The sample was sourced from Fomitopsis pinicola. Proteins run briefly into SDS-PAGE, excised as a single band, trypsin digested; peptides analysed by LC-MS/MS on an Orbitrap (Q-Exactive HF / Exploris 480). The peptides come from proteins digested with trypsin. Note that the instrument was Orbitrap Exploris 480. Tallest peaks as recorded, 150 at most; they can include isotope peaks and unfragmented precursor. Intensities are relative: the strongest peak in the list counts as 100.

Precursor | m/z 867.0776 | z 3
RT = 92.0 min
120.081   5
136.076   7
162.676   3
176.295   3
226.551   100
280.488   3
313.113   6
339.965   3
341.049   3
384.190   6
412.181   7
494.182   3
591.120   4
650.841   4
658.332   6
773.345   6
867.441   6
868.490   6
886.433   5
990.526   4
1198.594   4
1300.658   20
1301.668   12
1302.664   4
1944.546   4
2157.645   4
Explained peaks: 773.345: y7, 886.433: y8, 1300.658: y12, 313.113: b3, 412.181: b4, 120.081: F immonium, 136.076: Y immonium, 1301.668: y12 M+1, 1302.664: y12 M+2
Match: [-17.0265]-QSNVYNQYGYVPFAVLDTHSTGR
Confidence: high, 90%
Modifications: cyclisation to pyroglutamate on the N-terminus | Elemental formula: C117H167N31O37 | Monoisotopic mass: 2598.2139 Da | Mass error: -1.1 ppm | Backbone bonds with an ion: 5 of 22 | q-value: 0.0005